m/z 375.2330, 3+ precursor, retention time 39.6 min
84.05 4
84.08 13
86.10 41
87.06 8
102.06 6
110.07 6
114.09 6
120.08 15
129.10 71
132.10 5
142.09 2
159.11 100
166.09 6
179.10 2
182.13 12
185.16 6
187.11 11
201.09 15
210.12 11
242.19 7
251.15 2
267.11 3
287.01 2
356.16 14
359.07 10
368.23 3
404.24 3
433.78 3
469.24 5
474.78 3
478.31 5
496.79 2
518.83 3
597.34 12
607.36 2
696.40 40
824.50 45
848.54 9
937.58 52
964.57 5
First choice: SVIKVKIHEA (0.99)
Modifications: none
Monoisotopic mass: 1122.6761 Da
Precursor mass error: +1.0 ppm
Cleavages seen: 7 of 9
Protein match: Splicing factor 3A subunit 1 (SF3A1, Q15459)
Location: 738-747
Order taken from the database: H8-A10
Annotation: 356.16 [y3]; 469.24 [y4]; 597.34 [y5]; 696.40 [y6]; 824.50 [y7]; 937.58 [y8]; 518.83 [y9^2]; 187.11 [b2]; 201.09 [y2-H2O]; 404.24 [y7-NH3^2]; 159.11 [a2]; 242.19 [internal IK]; 251.15 [internal IH]; 267.11 [internal HE]; 478.31 [internal VKIH]; 84.05 [imm(E-H2O)]; 84.08 [imm(K-NH3)]; 86.10 [imm(L/I)]; 102.06 [imm(E)]; 110.07 [imm(H)]

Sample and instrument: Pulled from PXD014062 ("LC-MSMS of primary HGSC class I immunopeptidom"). The sample originates from Homo sapiens. Survey of the MHC class I immunopeptidome of primary high-grade serous ovarian cancer tumors to find tumor-specific antigens, including those from non-exonic and aberrantly expressed sequences. Each tumor was analysed separately, with some tumors injected twice; there are no treatment or control groups. The peptides were measured without protease digestion. Instrument = Q Exactive HF.